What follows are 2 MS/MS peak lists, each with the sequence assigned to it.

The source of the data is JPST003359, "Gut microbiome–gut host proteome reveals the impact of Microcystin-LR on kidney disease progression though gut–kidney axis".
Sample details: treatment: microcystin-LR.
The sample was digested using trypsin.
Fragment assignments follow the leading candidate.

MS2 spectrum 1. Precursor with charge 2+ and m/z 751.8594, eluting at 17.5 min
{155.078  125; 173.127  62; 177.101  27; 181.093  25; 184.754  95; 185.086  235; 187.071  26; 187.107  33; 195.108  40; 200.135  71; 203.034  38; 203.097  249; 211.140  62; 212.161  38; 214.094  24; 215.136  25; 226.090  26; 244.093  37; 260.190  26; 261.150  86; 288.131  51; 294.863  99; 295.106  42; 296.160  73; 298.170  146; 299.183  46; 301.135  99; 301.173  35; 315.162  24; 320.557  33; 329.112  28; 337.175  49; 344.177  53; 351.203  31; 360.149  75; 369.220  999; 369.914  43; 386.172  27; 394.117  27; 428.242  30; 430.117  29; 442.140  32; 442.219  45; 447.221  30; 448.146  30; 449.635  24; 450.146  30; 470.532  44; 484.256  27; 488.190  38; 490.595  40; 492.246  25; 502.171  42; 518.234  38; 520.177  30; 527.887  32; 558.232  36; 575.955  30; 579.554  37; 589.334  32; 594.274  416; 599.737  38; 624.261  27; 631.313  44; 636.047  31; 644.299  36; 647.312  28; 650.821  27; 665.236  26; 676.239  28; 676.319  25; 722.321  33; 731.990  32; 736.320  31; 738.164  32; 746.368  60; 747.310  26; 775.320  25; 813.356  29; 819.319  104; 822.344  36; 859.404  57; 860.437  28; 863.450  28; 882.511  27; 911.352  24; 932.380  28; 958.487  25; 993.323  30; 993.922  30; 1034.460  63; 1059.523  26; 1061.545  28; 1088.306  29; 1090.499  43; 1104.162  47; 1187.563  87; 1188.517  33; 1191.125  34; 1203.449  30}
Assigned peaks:
- 155.078: internal-PG
- 185.086: b2-18
- 195.108: internal-PP
- 203.097: b2
- 211.140: internal-LP
- 215.136: internal-TL
- 288.131: internal-C[+71.0371]L
- 298.170: b3-18
- 360.149: internal-FDP
- 369.220: y3
- 484.256: y4
- 594.274: y10^2
- 631.313: y5
- 644.299: b6
- 650.821: y11^2
- 746.368: y6
- 859.404: y7
- 1090.499: y9
- 1187.563: y10
Top hit: TTLPGC[+71.0371]LDFDPPR [0.90]

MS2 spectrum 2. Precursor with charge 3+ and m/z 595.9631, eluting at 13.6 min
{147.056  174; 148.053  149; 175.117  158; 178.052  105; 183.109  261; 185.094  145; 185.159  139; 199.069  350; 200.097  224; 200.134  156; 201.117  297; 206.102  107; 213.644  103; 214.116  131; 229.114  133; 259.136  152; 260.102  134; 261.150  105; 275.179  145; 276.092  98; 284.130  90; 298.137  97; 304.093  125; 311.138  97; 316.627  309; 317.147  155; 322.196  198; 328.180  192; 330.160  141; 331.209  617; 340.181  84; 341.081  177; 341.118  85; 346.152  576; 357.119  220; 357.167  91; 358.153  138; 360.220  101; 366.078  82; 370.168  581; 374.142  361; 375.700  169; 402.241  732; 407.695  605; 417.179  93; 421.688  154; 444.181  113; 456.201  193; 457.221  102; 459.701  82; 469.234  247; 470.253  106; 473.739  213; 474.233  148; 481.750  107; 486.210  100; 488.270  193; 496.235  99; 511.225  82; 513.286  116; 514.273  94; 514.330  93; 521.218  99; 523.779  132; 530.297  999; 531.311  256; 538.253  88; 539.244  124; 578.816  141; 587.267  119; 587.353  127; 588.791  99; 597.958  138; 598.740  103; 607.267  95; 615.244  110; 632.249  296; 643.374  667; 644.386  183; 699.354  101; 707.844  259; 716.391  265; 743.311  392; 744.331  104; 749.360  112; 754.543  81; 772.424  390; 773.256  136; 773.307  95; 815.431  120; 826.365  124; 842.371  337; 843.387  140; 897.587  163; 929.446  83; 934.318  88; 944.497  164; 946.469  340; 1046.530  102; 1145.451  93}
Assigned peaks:
- 183.109: b2-18
- 201.117: b2
- 261.150: y2
- 316.627: b5^2
- 360.220: y3
- 421.688: b7^2
- 486.210: b8^2
- 488.270: y4
- 587.353: y5
- 632.249: b5
- 699.354: y6-17
- 716.391: y6
- 815.431: y7
- 842.371: b7
- 843.387: b7+i
- 944.497: y8
Top hit: TVHM(ox)M(ox)PIEVEVQVNK [0.90]; else TVH(ox)MM(ox)PIEVEVQVNK [0.05]
These differ only in where the modification sits.
Chemical formula: C76H128N20O25S2 | Share of listed intensity explained: 16%